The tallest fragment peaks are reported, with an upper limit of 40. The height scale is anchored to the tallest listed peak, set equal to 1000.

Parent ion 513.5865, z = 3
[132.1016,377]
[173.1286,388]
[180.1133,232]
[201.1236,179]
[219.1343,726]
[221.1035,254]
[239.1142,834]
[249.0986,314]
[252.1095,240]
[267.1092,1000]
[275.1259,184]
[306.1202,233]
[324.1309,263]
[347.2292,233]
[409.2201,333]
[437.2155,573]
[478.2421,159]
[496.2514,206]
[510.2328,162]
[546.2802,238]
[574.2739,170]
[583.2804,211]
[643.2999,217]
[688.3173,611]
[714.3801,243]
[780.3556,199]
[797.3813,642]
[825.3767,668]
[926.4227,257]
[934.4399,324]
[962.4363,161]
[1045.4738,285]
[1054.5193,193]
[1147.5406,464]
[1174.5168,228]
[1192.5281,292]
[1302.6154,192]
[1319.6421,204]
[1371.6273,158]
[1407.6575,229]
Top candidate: HEGLHNHHTEKSL (99%)
PTMs: none | Elemental formula: C65H99N23O21 | Monoisotopic mass: 1537.7386 Da | Precursor mass error: -0.6 ppm | Share of listed intensity explained: 76% | Cleavages seen: 10 of 12 | Residues the ladder does not order: H1-E2, T9-E10
Annotation:
mz,ion
132.1016,y1
201.1236,y2-H2O
219.1343,y2
239.1142,a2
249.0986,b2-H2O
252.1095,internal-HN
267.1092,b2
275.1259,internal-HH
306.1202,b3-H2O
324.1309,b3
347.2292,y3
409.2201,a4
437.2155,b4
496.2514,internal-HTEK
546.2802,a5
574.2739,b5
688.3173,b6
714.3801,y6
797.3813,a7
825.3767,b7
934.4399,a8
962.4363,b8
1045.4738,b9-H2O
1174.5168,b10-H2O
1192.5281,b10
1302.6154,b11-H2O
1407.6575,b12

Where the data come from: Sample organism: Caenorhabditis elegans. Sample details: strain: syp-4::ha(ie29); gfp::cosa-1(meIs8); genotype: HA-tagged SYP-4, GFP-tagged COSA-1; material: meiotic nuclei from germline; time: young adult (48 hours after L1); medium: peptone-enriched nematode growth medium with E. coli OP50; treatment: bait: anti-HA antibody (SYP-4::HA); extract: anti-HA immunoprecipitation, in-gel digestion. The sample was digested using chymotrypsin.